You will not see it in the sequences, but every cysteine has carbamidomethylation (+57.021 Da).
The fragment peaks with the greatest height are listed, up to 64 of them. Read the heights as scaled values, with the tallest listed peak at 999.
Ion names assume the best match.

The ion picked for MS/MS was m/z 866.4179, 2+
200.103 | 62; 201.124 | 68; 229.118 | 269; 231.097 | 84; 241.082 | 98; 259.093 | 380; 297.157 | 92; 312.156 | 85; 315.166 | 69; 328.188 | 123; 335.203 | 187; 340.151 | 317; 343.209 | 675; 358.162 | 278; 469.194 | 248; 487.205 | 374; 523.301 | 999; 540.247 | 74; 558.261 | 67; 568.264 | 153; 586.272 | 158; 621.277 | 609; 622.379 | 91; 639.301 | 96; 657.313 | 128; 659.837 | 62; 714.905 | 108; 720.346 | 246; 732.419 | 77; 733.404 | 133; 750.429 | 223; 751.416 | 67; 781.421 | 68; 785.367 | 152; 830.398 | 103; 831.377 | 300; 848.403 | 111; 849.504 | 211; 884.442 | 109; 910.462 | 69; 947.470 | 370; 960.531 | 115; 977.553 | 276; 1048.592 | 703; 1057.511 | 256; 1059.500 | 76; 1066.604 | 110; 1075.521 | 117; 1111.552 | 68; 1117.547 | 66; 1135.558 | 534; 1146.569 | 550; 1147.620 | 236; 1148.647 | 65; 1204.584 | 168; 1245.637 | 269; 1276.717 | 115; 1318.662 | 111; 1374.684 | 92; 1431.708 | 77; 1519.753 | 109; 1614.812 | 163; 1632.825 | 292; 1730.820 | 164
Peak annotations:
343.209 → y3 +PAR
621.277 → y5 +PT[Phospho]
720.346 → y6 +V
848.403 → y7 +Q
947.470 → y8 +V
1075.521 → y9 +Q
1146.569 → y10 +A
1245.637 → y11 +V
1374.684 → y12 +E
259.093 → b2 +EE
358.162 → b3 +V
487.205 → b4 +E
586.272 → b5 +V
657.313 → b6 +A
785.367 → b7 +Q
884.442 → b8 +V
523.301 → y5-H3PO4
750.429 → y7-H3PO4
830.398 → y7-H2O
831.377 → y7-NH3
977.553 → y9-H3PO4
1057.511 → y9-H2O
1048.592 → y10-H3PO4
241.082 → b2-H2O
340.151 → b3-H2O
469.194 → b4-H2O
568.264 → b5-H2O
639.301 → b6-H2O
231.097 → a2
200.103 → internal-AQ
201.124 → internal-EV-CO
229.118 → internal-EV
328.188 → internal-VEV
Sequences that fit:
#1 EEVEVAQVQVPT[Phospho]PAR [99%]
Mods: phosphorylation on T12
Elemental formula: C71H119N20O28P
Explained intensity: 70%
Bonds covered: 10 of 14
Species: Homo sapiens
Precursor neutral mass: 1730.821 Da
Residues whose order the peaks leave open: P11-T12, P13-R15

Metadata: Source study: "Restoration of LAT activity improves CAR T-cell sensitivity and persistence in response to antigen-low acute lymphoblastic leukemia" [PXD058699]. Sample: Homo sapiens. The enzyme used for digestion was trypsin. What were the spectra measured on? Q Exactive HF-X. The peak lists were processed by MaxQuant, which moves fragments of known charge to their 1+ m/z.